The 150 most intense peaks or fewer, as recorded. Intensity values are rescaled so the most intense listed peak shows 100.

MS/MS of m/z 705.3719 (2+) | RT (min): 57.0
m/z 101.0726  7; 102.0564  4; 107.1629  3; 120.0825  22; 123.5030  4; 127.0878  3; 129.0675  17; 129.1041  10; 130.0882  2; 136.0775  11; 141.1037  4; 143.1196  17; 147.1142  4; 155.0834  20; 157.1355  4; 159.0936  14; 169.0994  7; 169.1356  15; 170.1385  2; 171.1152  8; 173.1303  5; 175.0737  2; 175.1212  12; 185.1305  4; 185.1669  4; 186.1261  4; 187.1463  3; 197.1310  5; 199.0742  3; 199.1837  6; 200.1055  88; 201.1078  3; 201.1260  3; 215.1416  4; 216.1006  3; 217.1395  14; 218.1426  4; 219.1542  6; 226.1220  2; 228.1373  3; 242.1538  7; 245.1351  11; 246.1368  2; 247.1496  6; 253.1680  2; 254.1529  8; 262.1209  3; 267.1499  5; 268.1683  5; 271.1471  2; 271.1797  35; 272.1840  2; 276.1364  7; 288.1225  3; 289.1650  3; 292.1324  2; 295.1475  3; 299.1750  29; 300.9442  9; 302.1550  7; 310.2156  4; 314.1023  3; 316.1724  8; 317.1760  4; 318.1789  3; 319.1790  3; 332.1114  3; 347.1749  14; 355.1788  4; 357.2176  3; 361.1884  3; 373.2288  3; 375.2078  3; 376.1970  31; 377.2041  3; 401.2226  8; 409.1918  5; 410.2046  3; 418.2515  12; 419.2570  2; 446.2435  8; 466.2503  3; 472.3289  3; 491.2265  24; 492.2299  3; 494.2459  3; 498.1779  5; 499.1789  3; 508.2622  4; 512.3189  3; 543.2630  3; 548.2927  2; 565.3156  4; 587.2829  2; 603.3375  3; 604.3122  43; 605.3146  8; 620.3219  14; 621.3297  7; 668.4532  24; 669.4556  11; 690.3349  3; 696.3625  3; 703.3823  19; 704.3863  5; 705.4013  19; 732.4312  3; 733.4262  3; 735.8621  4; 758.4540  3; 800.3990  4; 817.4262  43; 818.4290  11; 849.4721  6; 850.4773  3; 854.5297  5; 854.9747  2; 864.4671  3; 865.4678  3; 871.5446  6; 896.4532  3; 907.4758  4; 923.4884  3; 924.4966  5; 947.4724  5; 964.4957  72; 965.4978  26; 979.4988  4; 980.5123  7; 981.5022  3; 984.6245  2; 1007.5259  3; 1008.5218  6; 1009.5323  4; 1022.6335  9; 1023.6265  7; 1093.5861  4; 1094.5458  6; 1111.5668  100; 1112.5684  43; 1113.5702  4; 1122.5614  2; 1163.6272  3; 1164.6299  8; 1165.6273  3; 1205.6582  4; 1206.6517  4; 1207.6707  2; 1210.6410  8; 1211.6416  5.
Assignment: GAAVFFNVLDSNR [near certain, 99%]
Mods: none
Calculated mass: 1408.7099 Da
Intensity explained: 59%
Bonds covered: 11 of 12
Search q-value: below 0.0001
Protein: Leucine--tRNA ligase (leuS, A0ABP2AZG6)
Protein's organism: Leuconostoc gasicomitatum
Ion assignments: [(101.0726, "a2+"), (120.0825, "immonium F"), (129.0675, "b2+"), (143.1196, "int. AV-CO"), (171.1152, "int. AV"), (175.1212, "y1+"), (200.1055, "b3+"), (201.1078, "b3+ isotope"), (219.1542, "int. VF-CO"), (242.1538, "int. AAV"), (247.1496, "int. VF"), (262.1209, "int. FN"), (267.1499, "int. FF-CO"), (271.1797, "a4+"), (272.1840, "a4+ isotope"), (289.1650, "y2+"), (295.1475, "int. FF"), (299.1750, "b4+"), (361.1884, "int. FNV"), (376.1970, "y3+"), (377.2041, "y3+ isotope"), (409.1918, "int. FFN"), (418.2515, "a5+"), (419.2570, "a5+ isotope"), (446.2435, "b5+"), (491.2265, "y4+"), (492.2299, "y4+ isotope"), (508.2622, "int. VFFN"), (587.2829, "y5-NH3+"), (604.3122, "y5+"), (605.3146, "y5+ isotope"), (690.3349, "b7-NH3+"), (696.3625, "precursor-H2O++"), (703.3823, "y6+"), (704.3863, "y6+ isotope"), (800.3990, "y7-NH3+"), (817.4262, "y7+"), (818.4290, "y7+ isotope"), (947.4724, "y8-NH3+"), (964.4957, "y8+"), (965.4978, "y8+ isotope"), (1094.5458, "y9-NH3+"), (1111.5668, "y9+"), (1112.5684, "y9+ isotope"), (1113.5702, "y9+ 2nd isotope"), (1210.6410, "y10+"), (1211.6416, "y10+ isotope")]

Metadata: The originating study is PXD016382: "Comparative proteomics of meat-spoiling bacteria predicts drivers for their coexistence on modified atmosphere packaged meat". Sample details: material: bacterial cells; medium: meat simulation medium; time: exponential growth phase. Digestion was done with trypsin. Setup: Q Exactive HF-X, HCD.